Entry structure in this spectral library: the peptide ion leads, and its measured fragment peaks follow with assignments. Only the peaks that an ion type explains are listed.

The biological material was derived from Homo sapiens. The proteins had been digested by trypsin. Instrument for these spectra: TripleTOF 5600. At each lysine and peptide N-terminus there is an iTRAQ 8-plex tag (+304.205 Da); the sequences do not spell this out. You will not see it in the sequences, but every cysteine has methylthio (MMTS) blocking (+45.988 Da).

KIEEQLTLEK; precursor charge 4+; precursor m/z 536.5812
451.316:100% [y1]
580.357:67% [y2]
369.259:55% [b1^2]
1236.737:48% [b5]
425.799:33% [b2^2]
716.941:29% [b7-H2O^2]
554.836:27% [b4^2]
979.631:24% [b3]
693.448:21% [y3]
187.143:21% [LT-CO internal]
562.354:18% [y2-H2O]
215.140:12% [LT internal]
675.425:12% [b6^2]
794.496:12% [y4]
243.134:12% [IE internal]
101.072:9% [Q immonium]
695.394:8% [y9-NH3^2]
717.434:8% [b7-NH3^2]
737.508:8% [b1]
P(correct): 0.99

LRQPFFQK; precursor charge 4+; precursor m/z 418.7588
451.313:100% [y1]
702.458:61% [b3]
918.576:48% [a5]
287.701:45% [b2^2]
946.577:43% [b5]
799.508:23% [b4]
557.362:17% [b2-NH3]
1093.646:10% [b6]
390.297:8% [a1]
574.388:8% [b2]
619.342:8% [y7-NH3^2]
685.433:7% [b3-NH3]
P(correct): 0.99

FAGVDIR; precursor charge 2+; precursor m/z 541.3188
288.204:100% [y2]
1081.632:51% [p]
794.435:39% [b5]
175.120:21% [y1]
452.281:16% [b1]
271.179:7% [y2-NH3]
523.312:6% [b2]
158.092:6% [y1-NH3]
305.211:5% [intact tag]
580.338:5% [b3]
630.360:5% [y6]
424.285:3% [a1]
559.324:3% [y5]
679.409:2% [b4]
386.207:2% [y3-NH3]
272.126:2% [GVD internal]
495.317:2% [a2]
343.162:1% [AGVD internal]
P(correct): 0.99

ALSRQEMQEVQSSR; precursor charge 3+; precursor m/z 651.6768
1953.007:100% [p]
158.091:39% [y1-NH3]
175.118:37% [y1]
376.248:37% [b1]
576.307:22% [y5]
964.436:21% [y8]
705.347:16% [y6]
101.070:16% [Q immonium]
477.242:16% [y4]
689.347:14% [b9^2]
262.149:8% [y2]
548.371:8% [a3]
624.832:8% [b8^2]
833.411:8% [y7]
P(correct): 0.99

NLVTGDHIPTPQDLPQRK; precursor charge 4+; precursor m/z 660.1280
110.074:100% [H immonium]
904.502:53% [b6]
532.340:45% [b2]
419.253:42% [b1]
631.406:31% [b3]
742.419:28% [y10^2]
1013.568:24% [a7]
341.144:23% [PQD internal]
473.310:21% [y5^2]
451.321:15% [y1]
504.350:11% [a2]
832.537:9% [y4]
903.484:9% [b14^2]
1285.762:8% [y8]
199.109:7% [PT internal]
693.898:7% [y9^2]
1060.659:6% [y6]
1041.561:4% [b7]
P(correct): 0.99